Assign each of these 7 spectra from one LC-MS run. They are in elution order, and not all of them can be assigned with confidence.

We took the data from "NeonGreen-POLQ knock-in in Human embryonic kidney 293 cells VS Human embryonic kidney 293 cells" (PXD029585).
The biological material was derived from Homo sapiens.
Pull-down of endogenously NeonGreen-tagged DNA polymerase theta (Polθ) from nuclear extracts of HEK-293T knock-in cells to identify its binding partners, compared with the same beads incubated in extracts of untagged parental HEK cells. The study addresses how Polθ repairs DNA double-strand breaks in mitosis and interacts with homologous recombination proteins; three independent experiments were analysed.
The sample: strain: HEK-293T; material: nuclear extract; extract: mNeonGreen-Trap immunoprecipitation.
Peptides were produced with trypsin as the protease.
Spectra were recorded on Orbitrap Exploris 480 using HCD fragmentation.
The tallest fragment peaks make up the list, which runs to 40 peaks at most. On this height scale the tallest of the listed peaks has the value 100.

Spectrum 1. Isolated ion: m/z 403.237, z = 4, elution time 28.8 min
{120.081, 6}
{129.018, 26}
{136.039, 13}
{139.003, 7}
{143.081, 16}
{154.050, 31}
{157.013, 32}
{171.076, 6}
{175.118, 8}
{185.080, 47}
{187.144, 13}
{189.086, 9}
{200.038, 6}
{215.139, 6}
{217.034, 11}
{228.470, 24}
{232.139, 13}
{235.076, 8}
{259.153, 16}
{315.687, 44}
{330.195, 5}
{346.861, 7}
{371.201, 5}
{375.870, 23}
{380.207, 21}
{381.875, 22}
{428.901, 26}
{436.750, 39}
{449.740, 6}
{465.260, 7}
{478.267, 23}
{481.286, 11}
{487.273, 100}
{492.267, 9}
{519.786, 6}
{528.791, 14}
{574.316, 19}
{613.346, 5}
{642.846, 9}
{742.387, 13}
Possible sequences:
- LLVHGEPVIRPHSR (fairly confident)
Matched intensity: 10%
Measured neutral mass: 1608.919 Da
Fragment annotation: y1 175.118; y11^3+ 428.901; y8^2+ 481.286; y10^2+ 574.316; y11^2+ 642.846

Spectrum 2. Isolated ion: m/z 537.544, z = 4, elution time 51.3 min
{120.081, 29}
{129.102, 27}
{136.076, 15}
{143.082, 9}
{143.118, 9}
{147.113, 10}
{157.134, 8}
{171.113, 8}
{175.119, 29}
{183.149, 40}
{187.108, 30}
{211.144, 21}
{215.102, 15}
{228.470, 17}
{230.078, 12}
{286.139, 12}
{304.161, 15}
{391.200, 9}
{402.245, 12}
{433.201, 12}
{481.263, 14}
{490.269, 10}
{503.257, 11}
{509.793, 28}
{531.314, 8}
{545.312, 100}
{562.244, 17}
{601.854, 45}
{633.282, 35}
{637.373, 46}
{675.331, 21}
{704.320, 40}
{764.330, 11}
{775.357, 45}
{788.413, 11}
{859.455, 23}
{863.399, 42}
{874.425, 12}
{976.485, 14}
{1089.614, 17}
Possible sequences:
- KPPARPSAAAAAIAVAAAEEER (confident)
Matched intensity: 53%
Measured neutral mass: 2146.147 Da
Fragment annotation: AA internal 143.082; AV-28 internal 143.118; AV internal 171.113; y1 175.119; y2 304.161; y3 433.201; b11^2+ 509.793; b12^2+ 545.312; y4 562.244; b13^2+ 601.854; y5 633.282; b14^2+ 637.373; y6 704.320; y7 775.357; y8 874.425; b12 1089.614

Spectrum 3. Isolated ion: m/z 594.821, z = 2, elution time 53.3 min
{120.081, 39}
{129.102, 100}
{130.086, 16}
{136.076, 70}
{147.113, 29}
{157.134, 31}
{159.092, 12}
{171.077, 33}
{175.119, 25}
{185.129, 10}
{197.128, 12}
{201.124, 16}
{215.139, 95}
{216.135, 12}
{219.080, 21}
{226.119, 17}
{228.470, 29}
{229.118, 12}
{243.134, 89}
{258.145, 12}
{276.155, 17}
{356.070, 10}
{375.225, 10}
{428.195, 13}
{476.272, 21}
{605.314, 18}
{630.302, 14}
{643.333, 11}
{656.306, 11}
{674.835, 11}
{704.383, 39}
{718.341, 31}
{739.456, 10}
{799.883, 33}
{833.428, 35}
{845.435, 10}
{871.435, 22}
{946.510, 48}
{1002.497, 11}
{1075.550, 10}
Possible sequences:
- LELEVETVEK (confident)
Matched intensity: 53%
Measured neutral mass: 1187.627 Da
Fragment annotation: y1-18 129.102; y1-17 130.086; y1 147.113; TV internal 201.124; a2 215.139; EV internal 229.118; b2 243.134; y2-18 258.145; y2 276.155; y3 375.225; y4 476.272; y5 605.314; y6 704.383; y7 833.428; y8 946.510; y9 1075.550

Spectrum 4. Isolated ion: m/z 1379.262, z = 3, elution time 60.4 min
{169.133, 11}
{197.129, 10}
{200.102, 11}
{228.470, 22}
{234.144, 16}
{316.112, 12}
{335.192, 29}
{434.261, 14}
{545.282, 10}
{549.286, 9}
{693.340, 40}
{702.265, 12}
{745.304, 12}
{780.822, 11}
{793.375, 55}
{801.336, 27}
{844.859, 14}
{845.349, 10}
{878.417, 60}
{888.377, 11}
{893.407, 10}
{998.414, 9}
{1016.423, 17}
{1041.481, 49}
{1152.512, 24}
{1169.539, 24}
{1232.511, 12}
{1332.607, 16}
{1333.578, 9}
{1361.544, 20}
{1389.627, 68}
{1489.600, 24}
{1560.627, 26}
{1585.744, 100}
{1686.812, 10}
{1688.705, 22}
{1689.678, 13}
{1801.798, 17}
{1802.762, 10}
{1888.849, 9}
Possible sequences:
- TSDSSSHVSQSEEQAQIDAEMDSTPVGYQYGQGSDVTSK (confident)
Matched intensity: 86%
Measured neutral mass: 4134.764 Da
Fragment annotation: PV-28 internal 169.133; PV internal 197.129; QA internal 200.102; y2 234.144; DAE internal 316.112; y3 335.192; y4 434.261; y5 549.286; y7 693.340; b7 702.265; b14^2+ 745.304; b15^2+ 780.822; y15^2+ 793.375; b8 801.336; b16^2+ 844.859; y9 878.417; b10-18 998.414; b10 1016.423; y10 1041.481; y11-17 1152.512; y11 1169.539; b12 1232.511; y12 1332.607; b13 1361.544; y13 1389.627; b14 1489.600; b15 1560.627; y15 1585.744; b16 1688.705; y18 1888.849

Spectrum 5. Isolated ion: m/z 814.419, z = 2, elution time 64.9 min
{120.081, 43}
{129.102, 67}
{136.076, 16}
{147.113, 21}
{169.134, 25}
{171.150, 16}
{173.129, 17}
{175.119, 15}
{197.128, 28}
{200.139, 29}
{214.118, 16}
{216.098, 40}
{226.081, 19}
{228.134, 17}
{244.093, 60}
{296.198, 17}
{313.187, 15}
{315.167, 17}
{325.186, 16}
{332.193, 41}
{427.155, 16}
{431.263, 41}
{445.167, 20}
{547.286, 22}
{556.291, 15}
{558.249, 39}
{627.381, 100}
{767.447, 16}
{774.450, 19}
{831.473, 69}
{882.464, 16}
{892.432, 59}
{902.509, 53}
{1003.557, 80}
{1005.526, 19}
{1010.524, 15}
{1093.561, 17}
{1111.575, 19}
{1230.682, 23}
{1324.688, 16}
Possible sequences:
- VVNYFIPSHYFGGK (fairly confident)
Matched intensity: 21%
Measured neutral mass: 1626.823 Da
Fragment annotation: immonium F 120.081; y1-18 129.102; immonium Y 136.076; y1 147.113; a2 171.150; b3 313.187; y8 892.432; y9 1005.526
Probably co-isolated: NESNIKPVQTVNITAGFPVVGQK, charge 3, m/z 814.11; its peaks: b2 244.093; y3 332.193; y4 431.263; b4 445.167; b5 558.249; y6 627.381; y7 774.450; y8 831.473; b8 882.464; y9 902.509; y10 1003.557; b9 1010.524; b10 1111.575; y12 1230.682; b12 1324.688

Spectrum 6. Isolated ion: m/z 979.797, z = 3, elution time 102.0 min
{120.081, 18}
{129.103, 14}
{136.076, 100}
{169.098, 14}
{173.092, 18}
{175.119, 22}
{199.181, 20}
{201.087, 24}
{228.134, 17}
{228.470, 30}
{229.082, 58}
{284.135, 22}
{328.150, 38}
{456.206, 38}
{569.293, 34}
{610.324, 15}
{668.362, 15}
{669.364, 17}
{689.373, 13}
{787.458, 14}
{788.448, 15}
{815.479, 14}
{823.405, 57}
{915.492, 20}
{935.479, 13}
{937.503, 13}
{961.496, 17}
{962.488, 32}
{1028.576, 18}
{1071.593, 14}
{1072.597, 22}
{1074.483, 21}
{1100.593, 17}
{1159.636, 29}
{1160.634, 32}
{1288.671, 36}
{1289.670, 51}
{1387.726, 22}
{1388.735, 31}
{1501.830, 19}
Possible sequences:
- VDLQQFLNGQNLGIMSQMSDIEDDAR (tentative)
- TAGPEQGPGLGGRSGAEEASGHRQDTEER isolated at M+1 (doubtful)
More than one peptide fits the precursor and some of the fragments.
Measured neutral mass: 2936.369 Da
Fragment annotation (top candidate): immonium F 120.081; y1 175.119

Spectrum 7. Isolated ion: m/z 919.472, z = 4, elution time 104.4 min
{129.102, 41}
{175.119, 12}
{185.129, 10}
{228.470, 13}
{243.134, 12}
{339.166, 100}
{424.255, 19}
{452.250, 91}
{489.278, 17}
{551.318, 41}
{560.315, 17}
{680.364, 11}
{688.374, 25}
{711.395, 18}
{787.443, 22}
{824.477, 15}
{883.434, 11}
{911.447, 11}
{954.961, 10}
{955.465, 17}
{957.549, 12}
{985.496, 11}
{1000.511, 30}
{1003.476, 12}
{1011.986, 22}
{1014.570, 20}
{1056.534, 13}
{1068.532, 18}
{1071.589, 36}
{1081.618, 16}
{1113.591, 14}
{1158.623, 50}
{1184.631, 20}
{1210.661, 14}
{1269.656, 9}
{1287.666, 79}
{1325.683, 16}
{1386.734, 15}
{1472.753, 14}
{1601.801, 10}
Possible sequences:
- KPPTFGDASVIALELLNSGYEFDEGSIIFNKFR (confident)
Matched intensity: 31%
Measured neutral mass: 3673.859 Da
Fragment annotation: y1 175.119; b4 424.255; y5 711.395; y6 824.477; b9-18 883.434; y15^2+ 911.447; y16^2+ 954.961; y16^2+ isotope 955.465; b10 1000.511; y17-17^2+ 1003.476; y17^2+ 1011.986; y18^2+ 1068.532; y9 1081.618; b11 1113.591; b12 1184.631; y10 1210.661; y11 1325.683; y12 1472.753; y13 1601.801